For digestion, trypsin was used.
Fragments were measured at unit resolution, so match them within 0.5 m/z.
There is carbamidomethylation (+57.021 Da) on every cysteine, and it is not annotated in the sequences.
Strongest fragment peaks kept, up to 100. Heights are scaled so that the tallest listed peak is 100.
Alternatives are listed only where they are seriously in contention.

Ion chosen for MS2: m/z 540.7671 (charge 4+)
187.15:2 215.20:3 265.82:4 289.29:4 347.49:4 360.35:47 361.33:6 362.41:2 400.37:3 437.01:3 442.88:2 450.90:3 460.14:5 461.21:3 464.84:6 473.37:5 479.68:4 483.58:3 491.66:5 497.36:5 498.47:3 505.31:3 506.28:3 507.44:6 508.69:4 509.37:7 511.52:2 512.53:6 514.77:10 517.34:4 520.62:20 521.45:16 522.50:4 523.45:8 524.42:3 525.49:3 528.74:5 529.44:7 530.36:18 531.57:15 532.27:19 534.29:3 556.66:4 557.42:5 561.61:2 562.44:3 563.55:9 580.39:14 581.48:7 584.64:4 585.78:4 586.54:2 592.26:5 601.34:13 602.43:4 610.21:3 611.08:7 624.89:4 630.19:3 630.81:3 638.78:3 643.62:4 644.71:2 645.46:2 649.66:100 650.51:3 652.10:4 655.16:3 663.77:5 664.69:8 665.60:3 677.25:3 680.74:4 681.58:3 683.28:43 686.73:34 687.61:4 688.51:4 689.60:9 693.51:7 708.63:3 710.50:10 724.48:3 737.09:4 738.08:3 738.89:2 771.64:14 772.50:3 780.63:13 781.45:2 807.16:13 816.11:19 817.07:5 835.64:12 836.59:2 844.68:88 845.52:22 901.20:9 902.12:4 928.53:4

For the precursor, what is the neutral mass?
2159.039 Da, where the mass equals 4 times (m/z − 1.00728).

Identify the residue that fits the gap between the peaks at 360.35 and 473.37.
The step is 113.02; leucine or isoleucine (L/I) has residue mass 113.08 and matches it.

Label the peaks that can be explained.
| m/z | ion |
|---|---|
| 289.29 | y2 +NR |
| 360.35 | y3 +A |
| 473.37 | y4 +I |
| 530.36 | y5 +G |
| 601.34 | y6 +A |
| 649.66 | y18+++ |
| 683.28 | y19+++ +T |
| 215.20 | b2 +LT |
| 780.63 | b14++ |
| 816.11 | b15++ +A |
| 844.68 | b16++ +G |
| 563.55 | b16+++ |
| 901.20 | b17++ +I |
| 771.64 | b14-H2O++ |
| 807.16 | b15-H2O++ |
| 835.64 | y8 or b16-H2O++ |
| 361.33 | y3 13C |
| 602.43 | y6 13C |

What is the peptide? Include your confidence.
LTGFHETSSIHDFSAGIANR (confidence 0.99)

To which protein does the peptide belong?
Glutamine synthetase (CGI_10015426, K1R0H0), residues 299 to 318 (shared; other genes: 4).

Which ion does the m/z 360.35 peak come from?
The signal at m/z 360.35 is annotated y3: the last 3 residues (ANR), charge 1+.

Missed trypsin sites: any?
No site was missed.

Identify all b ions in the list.
b2, b14, b15, b16 and b17.